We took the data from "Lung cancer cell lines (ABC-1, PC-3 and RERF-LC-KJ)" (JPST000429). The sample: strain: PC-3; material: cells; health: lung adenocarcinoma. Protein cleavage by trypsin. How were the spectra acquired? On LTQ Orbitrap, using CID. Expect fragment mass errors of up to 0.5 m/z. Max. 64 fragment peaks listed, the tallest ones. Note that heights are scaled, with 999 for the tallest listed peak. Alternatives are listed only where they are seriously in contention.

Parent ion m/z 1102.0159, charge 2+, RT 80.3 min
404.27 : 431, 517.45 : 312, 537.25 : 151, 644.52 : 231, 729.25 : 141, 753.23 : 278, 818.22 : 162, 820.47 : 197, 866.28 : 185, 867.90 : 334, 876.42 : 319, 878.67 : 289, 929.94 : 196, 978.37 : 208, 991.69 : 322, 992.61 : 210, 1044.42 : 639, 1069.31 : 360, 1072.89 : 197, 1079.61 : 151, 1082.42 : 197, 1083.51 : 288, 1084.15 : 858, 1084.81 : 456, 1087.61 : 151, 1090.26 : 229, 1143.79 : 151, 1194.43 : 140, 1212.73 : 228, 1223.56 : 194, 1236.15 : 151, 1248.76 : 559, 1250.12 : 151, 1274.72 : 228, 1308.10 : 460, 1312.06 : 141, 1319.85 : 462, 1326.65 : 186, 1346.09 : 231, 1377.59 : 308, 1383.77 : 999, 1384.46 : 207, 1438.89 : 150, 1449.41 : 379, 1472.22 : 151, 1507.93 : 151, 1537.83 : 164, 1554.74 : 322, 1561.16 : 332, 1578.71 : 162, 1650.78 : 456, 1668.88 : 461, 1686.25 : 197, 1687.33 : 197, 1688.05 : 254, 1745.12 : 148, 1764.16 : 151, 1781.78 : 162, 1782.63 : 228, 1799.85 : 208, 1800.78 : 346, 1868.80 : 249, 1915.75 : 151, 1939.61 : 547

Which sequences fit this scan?
EM[Oxidation]YSVEEAEQLM[Oxidation]TLISAAR (near certain, 99%)

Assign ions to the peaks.
m/z 404.27: y(4)
m/z 517.45: y(5)
m/z 878.67: y(8)
m/z 991.69: y(9)
m/z 992.61: y(9) iso1
m/z 1212.73: b(10)
m/z 1248.76: y(11)
m/z 1319.85: y(12)
m/z 1668.88: b(14)-H2O
m/z 1764.16: y(16)
m/z 1799.85: b(15)

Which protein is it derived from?
Protein O-GlcNAcase (OGA, O60502), residues 109 to 127.